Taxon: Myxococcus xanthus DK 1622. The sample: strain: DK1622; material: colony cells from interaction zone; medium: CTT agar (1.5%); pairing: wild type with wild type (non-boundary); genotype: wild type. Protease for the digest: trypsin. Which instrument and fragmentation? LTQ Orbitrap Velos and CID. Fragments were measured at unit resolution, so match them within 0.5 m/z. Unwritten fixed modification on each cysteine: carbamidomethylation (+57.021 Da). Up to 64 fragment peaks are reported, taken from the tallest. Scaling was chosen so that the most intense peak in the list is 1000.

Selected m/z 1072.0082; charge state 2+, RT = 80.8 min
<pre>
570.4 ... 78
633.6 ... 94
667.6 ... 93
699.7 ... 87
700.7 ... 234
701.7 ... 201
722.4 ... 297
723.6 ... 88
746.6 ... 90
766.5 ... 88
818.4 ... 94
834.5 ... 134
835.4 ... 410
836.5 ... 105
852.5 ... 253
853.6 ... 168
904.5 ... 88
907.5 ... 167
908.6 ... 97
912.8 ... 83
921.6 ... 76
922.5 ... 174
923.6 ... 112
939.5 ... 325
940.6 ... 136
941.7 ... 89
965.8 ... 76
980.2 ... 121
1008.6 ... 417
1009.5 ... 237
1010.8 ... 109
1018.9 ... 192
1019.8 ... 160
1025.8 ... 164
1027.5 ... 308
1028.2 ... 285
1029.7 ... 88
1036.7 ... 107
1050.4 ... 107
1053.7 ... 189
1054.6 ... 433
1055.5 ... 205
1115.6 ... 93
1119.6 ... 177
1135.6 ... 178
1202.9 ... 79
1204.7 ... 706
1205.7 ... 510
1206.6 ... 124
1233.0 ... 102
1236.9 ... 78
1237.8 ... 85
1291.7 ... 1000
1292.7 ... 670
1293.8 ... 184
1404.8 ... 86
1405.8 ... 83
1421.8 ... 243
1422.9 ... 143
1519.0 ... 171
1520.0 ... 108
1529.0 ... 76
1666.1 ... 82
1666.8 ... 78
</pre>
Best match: GQYFENISPVTGKPFCEVA
How sure: 99%
Mods: only the fixed ones | Theoretical neutral mass: 2142.0092 Da | Precursor mass error: -3.4 ppm | Matched intensity: 58% | Backbone bonds with an ion: 6 of 18 | Protein's organism: Myxococcus xanthus | Measured neutral mass: 2142.002 Da | Cleavage: one end was not made by the enzyme
Labelled peaks: 722.4: y6 or b6-NH3; 834.5: b7-H2O; 835.4: b7-NH3; 836.5: b7-NH3 iso1; 852.5: b7; 853.6: b7 iso1; 907.5: y8; 908.6: y8 iso1; 921.6: b8-H2O; 922.5: b8-NH3; 923.6: b8-NH3 iso1; 939.5: b8; 940.6: b8 iso1; 1008.6: y9; 1009.5: y9 iso1; 1027.5: b18²⁺; 1135.6: b10; 1204.7: y11; 1205.7: y11 iso1; 1236.9: b11; 1291.7: y12; 1292.7: y12 iso1; 1404.8: y13 or b13-NH3; 1421.8: b13; 1422.9: b13 iso1